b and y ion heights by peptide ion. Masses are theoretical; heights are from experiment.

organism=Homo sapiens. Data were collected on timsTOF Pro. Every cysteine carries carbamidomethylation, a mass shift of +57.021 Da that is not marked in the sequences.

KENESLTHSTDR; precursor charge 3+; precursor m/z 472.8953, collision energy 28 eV
308.15 24 y5++
358.67 59 y6++
372.19 73 b3
391.19 41 y3
478.23 82 y4
501.23 54 b4
513.75 75 b9++
523.25 100 y9++
588.26 57 b5
615.28 62 y5
644.79 86 y11++
701.35 63 b6
716.33 54 y6
916.45 81 y8
1045.49 21 y9

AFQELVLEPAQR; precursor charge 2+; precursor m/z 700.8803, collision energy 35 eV
471.27 31 y4
476.21 94 b4
589.30 76 b5
600.31 100 y5
688.37 83 b6
713.39 87 y6
812.46 50 y7
925.55 33 y8
1054.59 26 y9

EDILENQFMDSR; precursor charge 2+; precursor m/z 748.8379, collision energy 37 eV
245.08 90 b2
358.16 79 b3
471.24 43 b4
508.22 54 y4
600.29 35 b5
655.29 81 y5
783.35 51 y6
897.39 100 y7
1026.43 41 y8
1139.52 60 y9
1322.56 26 b11

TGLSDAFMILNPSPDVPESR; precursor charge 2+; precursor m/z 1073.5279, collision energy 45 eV
488.25 82 y4
799.39 45 y7
823.37 100 b8
983.48 55 y9
1049.53 91 b10
1210.61 82 y11

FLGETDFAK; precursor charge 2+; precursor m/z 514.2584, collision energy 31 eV
365.22 58 y3
447.22 53 b4
581.29 32 y5
710.34 56 y6
767.36 100 y7
880.44 23 y8

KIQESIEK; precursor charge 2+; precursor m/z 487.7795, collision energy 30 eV
276.16 12 y2
499.29 43 b4
586.32 93 b5
605.31 100 y5
733.37 83 y6
846.46 61 y7

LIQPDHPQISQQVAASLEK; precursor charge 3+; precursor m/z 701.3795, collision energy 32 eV
355.23 27 b3
389.24 51 y3
465.25 61 b8++
476.27 55 y4
547.31 42 y5
618.35 61 y6
651.36 66 y12++
699.88 74 y13++
704.37 40 b6
717.41 100 y7
768.41 21 y14++
801.43 42 b7
813.93 30 b15++
845.47 69 y8
874.45 79 y16++
929.48 52 b8
938.48 73 y17++
973.53 53 y9
995.02 48 y18++
1060.56 43 y10
1173.65 14 y11
1398.76 32 y13

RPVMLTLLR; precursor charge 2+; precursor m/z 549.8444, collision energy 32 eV
502.33 80 y4
597.35 69 b5
615.42 82 y5
698.40 57 b6
746.46 99 y6
811.49 94 b7
845.53 99 y7
924.57 50 b8
942.58 100 y8

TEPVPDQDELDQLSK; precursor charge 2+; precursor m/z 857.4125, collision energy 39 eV
427.22 97 b4
639.30 100 b6
832.44 83 y7
947.47 75 y8
1075.53 59 y9
1287.61 81 y11
1483.73 10 y13

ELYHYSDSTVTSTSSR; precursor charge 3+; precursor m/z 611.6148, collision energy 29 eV
319.66 31 y6++
349.18 40 y3
406.20 26 b3
450.23 34 y4
537.26 58 y5
543.26 22 b4
598.27 36 b10++
638.31 100 y6
706.32 24 b5
714.32 21 y13++
737.38 99 y7
793.35 19 b6
838.43 24 y8
908.38 24 b7
925.46 13 y9
995.41 15 b8
1096.46 17 b9
1195.53 11 b10